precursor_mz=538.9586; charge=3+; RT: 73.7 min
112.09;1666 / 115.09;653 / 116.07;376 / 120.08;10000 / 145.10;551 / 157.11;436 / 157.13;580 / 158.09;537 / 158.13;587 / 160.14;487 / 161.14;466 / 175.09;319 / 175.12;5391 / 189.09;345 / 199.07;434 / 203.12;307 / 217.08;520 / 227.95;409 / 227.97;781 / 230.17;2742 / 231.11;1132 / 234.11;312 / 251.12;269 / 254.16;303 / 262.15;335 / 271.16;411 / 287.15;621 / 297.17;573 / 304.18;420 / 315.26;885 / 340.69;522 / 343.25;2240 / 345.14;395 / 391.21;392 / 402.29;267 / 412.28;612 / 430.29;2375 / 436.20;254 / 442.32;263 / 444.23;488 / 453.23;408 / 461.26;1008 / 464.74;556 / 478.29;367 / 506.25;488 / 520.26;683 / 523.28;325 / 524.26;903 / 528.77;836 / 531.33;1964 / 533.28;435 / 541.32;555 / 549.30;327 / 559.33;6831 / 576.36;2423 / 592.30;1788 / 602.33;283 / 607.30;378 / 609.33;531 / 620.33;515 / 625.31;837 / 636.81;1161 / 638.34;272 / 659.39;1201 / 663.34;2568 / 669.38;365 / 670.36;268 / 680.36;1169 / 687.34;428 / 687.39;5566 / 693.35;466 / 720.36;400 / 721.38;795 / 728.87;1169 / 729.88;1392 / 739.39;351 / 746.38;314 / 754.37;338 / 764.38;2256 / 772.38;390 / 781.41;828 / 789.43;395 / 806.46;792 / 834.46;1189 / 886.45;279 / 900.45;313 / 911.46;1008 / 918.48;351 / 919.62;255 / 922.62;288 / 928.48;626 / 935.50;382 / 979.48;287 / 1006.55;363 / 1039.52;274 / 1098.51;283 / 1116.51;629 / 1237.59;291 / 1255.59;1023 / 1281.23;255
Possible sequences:
1. [+229.1629]-ISEQFTAMFRR	0.99
Modifications: a TMT 6/10/11-plex tag on the N-terminus; Calculated mass: 1613.8551 Da; Precursor mass error: -0.7 ppm; Backbone bonds with an ion: 9 of 10; Neutral mass: 1613.854 Da
Ions assigned: 112.09 (Imm-R-NH3); 120.08 (Imm-F); 157.11 (y1-H2O); 158.09 (y1-NH3); 175.12 (y1); 189.09 (internal SE-CO); 199.07 (internal SE-H2O); 217.08 (internal SE); 230.17 (intact tag); 304.18 (internal FR); 315.26 (a1); 340.69 (y5^2); 343.25 (b1); 345.14 (internal SEQ); 391.21 (y6^2); 402.29 (a2); 412.28 (b2-H2O); 430.29 (b2); 461.26 (y3-NH3); 464.74 (y7^2); 478.29 (y3); 506.25 (internal AMFR); 520.26 (y8-NH3^2); 528.77 (y8^2); 531.33 (a3); 533.28 (precursor-NH3^3); 541.32 (b3-H2O); 559.33 (b3); 592.30 (y4-NH3); 609.33 (y4); 636.81 (y10^2); 659.39 (a4); 663.34 (y5-NH3); 669.38 (b4-H2O); 670.36 (b4-NH3); 680.36 (y5); 687.39 (b4); 764.38 (y6-NH3); 781.41 (y6); 806.46 (a5); 834.46 (b5); 911.46 (y7-NH3); 918.48 (b6-NH3); 928.48 (y7); 935.50 (b6); 1006.55 (b7); 1039.52 (y8-NH3); 1255.59 (y10-NH3)

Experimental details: The material is from Drosophila melanogaster. Conditions of this sample: material: embryos; time: 18-24 h after egg laying; extract: anti-HA immunoprecipitation; mixed conditions: BRWD3-HA IP and Oregon-R control IP, 3 replicates each. The protease here was trypsin. MS2 spectra: HCD, acquired on Orbitrap Fusion.